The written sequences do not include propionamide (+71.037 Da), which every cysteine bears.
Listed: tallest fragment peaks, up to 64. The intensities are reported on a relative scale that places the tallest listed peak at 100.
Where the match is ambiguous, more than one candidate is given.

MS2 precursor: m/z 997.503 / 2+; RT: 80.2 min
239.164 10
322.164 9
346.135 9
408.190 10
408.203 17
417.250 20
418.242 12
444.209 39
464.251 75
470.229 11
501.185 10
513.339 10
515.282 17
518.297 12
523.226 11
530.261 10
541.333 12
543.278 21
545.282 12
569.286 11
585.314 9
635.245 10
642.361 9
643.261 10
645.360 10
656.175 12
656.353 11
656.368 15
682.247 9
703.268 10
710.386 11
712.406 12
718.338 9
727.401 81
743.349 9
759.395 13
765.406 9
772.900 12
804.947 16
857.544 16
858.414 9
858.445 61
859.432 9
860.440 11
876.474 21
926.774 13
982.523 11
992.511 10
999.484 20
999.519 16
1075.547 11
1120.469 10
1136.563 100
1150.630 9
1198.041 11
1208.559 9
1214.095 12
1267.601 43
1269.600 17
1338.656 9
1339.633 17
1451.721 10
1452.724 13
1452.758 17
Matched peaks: 464.251 y4 | 1136.563 y10 | 1267.601 y11 | 1338.656 y12 | 1451.721 y13 | 444.209 b4 | 543.278 b5 | 656.368 b6 | 727.401 b7 | 858.445 b8 | 859.432 y8-NH3 | 515.282 a5 | 1452.724 y13 isotope
Assignment: DTQVVLAMPYDTPVPGYK
Conf.: 0.90
Modifications: none
Formula: C91H140N20O28S
Intensity explained: 45%
Cleavages seen: 6 of 17
Source protein: Glycogen phosphorylase, brain form (PYGB, P11216)
Protein positions: 218-235
Taxon: Homo sapiens
Precursor neutral mass: 1992.991 Da
Cleavage: one end was not made by the enzyme
Order not shown by the fragments: D1-V4, P9-V14, P15-K18

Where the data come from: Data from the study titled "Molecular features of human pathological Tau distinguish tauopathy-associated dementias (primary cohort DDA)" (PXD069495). The sample under study is from Homo sapiens. Sample details: material: cerebral cortex; clinical group: Alzheimer disease; extract: sarkosyl-insoluble fraction. The sample was digested using trypsin. Note that the instrument was timsTOF Pro.